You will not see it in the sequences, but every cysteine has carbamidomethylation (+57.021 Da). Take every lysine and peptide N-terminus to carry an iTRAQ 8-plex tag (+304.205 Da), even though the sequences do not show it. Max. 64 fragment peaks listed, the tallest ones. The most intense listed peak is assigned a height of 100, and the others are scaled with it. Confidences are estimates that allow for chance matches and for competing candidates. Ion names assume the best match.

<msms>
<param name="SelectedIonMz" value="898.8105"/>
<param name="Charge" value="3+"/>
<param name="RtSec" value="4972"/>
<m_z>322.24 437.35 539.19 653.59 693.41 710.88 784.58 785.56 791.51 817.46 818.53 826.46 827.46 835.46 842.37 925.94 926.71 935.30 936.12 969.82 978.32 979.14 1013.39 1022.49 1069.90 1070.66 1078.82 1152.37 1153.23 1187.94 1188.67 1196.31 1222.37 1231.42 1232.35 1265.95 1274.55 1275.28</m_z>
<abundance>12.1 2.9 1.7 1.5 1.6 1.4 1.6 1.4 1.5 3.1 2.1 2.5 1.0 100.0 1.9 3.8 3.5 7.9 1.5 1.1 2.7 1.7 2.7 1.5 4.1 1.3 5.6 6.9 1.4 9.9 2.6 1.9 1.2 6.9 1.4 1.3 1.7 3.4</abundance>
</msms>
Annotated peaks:
- b16++, 1187.94
- b11++, 935.30
- b17++, 1231.42
- b15++, 1152.37
- b14++, 1078.82
- b11-H2O++, 925.94
- y8+, 826.46
- y12+, 1274.55
- y8+ M+1, 827.46
Match: NIVEKIDFDSVSSIM[Oxidation]ASSQ
Chance of being right: 0.99
Chemical formula: C102[13C]14H192N28[15N]2O40S | Monoisotopic mass: 2693.4043 Da | Error: +2.0 ppm | Cleavages seen: 6 of 18 | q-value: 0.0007 | Neutral mass: 2693.410 Da

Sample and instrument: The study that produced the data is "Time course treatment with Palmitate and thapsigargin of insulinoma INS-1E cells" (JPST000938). Organism(s): Rattus rattus. Recorded for this sample: material: INS-1E insulinoma cells; strain: INS-1E. Proteins were subjected to digestion with trypsin. Instrument used: LTQ Orbitrap Velos. Fragmentation used: CID. The fragment scans are low resolution (about ±0.5 m/z).